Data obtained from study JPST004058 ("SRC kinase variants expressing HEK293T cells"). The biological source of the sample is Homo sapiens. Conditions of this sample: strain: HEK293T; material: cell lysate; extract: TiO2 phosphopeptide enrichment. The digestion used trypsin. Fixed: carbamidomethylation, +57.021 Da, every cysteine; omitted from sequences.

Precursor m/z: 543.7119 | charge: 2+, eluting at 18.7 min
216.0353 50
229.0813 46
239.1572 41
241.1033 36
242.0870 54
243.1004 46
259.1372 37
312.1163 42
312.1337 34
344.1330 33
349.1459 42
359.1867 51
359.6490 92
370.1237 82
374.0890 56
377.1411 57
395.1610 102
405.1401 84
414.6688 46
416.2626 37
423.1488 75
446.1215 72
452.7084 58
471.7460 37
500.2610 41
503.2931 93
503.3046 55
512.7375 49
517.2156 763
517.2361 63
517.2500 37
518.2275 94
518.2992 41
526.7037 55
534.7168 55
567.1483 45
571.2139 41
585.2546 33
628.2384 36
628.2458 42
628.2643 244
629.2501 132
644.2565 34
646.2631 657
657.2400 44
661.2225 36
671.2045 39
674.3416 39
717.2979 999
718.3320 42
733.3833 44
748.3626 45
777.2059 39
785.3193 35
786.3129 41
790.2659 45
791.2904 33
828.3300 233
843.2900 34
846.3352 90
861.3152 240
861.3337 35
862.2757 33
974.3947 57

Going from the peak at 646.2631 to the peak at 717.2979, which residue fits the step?
Gap of 71.0348 observed, consistent with residue mass 71.0371 for alanine (A).

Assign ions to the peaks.
y5 at 717.2979, y3 at 517.2156, y4 at 646.2631, y6-H2O at 828.3300, y6 at 846.3352, b3 at 370.1237, b4-H2O at 423.1488, y6-H2O^2 at 414.6688, y4-H2O at 628.2458

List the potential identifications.
[-17.0265]-QEEAEY[+79.9663]VR
Conf.: secure

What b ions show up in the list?
b3.